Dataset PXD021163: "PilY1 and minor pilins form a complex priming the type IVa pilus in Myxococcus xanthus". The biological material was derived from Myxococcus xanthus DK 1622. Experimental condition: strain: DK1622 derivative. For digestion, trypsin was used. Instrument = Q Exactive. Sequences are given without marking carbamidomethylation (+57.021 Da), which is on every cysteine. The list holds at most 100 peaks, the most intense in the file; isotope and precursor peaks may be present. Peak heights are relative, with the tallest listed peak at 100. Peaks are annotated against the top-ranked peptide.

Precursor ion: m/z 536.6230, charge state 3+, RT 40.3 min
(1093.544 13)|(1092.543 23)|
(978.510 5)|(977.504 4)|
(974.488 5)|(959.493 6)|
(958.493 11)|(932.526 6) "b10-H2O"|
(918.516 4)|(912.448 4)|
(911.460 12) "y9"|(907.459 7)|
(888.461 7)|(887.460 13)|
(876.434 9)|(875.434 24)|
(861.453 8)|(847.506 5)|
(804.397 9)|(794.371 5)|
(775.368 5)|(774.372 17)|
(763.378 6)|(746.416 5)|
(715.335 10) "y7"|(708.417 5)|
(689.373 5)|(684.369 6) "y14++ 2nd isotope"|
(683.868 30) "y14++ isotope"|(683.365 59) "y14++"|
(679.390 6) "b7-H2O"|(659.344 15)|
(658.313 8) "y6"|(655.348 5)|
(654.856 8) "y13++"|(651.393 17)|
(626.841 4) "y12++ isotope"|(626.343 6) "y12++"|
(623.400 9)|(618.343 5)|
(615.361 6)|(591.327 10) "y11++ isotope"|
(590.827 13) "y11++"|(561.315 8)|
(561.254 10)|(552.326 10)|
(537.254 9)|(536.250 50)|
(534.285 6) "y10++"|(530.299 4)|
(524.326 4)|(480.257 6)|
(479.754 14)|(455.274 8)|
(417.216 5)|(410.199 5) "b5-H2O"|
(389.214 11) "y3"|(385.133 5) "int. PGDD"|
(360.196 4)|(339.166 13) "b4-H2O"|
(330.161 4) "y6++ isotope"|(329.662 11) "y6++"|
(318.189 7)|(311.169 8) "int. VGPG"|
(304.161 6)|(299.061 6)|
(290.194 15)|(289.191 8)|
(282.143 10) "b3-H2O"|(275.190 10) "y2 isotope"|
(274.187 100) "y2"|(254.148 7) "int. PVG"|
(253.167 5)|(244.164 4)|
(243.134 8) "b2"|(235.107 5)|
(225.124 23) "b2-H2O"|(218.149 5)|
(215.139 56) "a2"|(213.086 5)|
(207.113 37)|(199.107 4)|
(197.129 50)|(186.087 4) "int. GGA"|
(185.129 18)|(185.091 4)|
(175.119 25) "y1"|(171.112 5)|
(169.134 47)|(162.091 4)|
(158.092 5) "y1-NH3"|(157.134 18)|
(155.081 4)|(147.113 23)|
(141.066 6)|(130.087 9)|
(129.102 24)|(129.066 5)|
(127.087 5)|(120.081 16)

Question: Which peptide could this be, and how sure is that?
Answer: ELGGALRPVGPGDDVR
Confidence: near certain, 99%